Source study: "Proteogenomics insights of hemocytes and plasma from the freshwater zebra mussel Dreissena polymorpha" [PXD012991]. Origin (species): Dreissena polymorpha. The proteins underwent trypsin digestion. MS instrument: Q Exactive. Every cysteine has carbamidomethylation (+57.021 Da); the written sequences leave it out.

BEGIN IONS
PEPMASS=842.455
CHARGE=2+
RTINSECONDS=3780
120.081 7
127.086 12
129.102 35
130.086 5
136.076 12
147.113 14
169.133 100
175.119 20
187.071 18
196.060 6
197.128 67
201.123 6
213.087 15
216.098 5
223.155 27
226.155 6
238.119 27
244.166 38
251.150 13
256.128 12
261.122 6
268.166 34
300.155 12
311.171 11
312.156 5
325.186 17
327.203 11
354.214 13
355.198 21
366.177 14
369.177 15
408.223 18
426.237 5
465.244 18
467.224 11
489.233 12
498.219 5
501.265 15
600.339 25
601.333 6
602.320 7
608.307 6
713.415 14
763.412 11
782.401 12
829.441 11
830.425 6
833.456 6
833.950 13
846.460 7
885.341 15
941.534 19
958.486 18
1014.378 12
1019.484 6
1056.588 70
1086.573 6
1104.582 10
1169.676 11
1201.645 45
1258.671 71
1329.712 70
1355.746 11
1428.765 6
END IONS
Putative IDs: {"GTPVAGPYVEIVEQPK": "99%"}
Modified residues: none
Calculated mass: 1682.8879 Da
Explained intensity: 67%
Bond coverage: 12 of 15
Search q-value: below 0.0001
Precursor neutral mass: 1682.895 Da
Order taken from the database: G1-T2, V9-E10, E13-Q14
Interpreted peaks: y1-H2O at 129.102, y1-NH3 at 130.086, imm Y at 136.076, y1 at 147.113, int PV-CO at 169.133, int PV at 197.128, y2-H2O at 226.155, b3-H2O at 238.119, y2 at 244.166, b3 at 256.128, int PY at 261.122, int PVA at 268.166, int PVAG at 325.186, a4 at 327.203, y3-H2O at 354.214, b4 at 355.198, b5-H2O at 408.223, b5 at 426.237, b6-H2O at 465.244, int PYVE at 489.233, y4 at 501.265, y5 at 600.339, y10++ at 601.333, int PYVEI at 602.320, y6 at 713.415, y14++ at 763.412, precursor-H2O++ at 833.456, precursor-NH3++ at 833.950, y8 at 941.534, y9-H2O at 1086.573, y9 at 1104.582, y10 at 1201.645, y11 at 1258.671, y12 at 1329.712, y13 at 1428.765